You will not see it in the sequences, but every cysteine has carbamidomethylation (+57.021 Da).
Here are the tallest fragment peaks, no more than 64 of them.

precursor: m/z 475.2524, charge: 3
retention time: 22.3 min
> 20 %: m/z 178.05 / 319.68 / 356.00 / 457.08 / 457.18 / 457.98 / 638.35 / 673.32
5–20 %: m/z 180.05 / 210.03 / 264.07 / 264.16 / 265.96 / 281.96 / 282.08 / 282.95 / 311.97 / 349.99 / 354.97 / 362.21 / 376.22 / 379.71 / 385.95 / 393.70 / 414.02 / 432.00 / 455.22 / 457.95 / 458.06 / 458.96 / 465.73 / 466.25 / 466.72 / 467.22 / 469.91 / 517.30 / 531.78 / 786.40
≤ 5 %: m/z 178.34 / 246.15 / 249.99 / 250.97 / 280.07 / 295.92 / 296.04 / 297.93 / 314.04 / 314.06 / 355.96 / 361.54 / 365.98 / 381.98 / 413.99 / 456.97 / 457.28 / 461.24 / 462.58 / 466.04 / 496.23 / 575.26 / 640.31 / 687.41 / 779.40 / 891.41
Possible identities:
  NDKSDLIYISQK (probable, 90%)
Modifications: none | Precursor error: -0.1 ppm | Cleavages seen: 3 of 11 | Neutral mass: 1422.735 Da
Assigned peaks: y5 (638.35) | y5^2 (319.68) | b6 (673.32) | b7 (786.40) | b7^2 (393.70) | y3 (362.21) | b8-NH3^2 (466.72) | y6^2 (376.22) | b9^2 (531.78) | y4-H2O (457.28)

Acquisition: Biological source: Staphylococcus aureus. enzyme=trypsin. Note that the data were acquired on LTQ Orbitrap with CID fragmentation.